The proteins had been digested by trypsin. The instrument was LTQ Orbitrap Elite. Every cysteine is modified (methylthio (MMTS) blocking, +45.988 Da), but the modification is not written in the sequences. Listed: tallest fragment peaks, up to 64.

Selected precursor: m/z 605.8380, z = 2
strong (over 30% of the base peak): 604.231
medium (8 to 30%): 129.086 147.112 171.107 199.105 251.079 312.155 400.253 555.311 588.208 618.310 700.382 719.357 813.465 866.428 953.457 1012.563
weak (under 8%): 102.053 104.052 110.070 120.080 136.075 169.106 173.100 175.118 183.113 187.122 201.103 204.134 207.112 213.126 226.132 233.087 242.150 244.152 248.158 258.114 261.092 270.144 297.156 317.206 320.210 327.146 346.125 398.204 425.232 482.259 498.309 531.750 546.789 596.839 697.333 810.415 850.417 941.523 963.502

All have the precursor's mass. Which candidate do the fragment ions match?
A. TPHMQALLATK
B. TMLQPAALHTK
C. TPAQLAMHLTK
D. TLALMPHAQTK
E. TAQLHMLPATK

C.

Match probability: 0.90
Identified fragments: M immonium at 104.052, H immonium at 110.070, y1 at 147.112, b2 at 199.105, a3 at 242.150, y2 at 248.158, b3 at 270.144, internal PAQ at 297.156, b4 at 398.204, b9^2 at 482.259, y4 at 498.309, y10-NH3^2 at 546.789, y10^2 at 555.311, prec-H2O^2 at 596.839, y6 at 700.382, y7 at 813.465, b8 at 850.417, y8 at 941.523, b9 at 963.502, y9 at 1012.563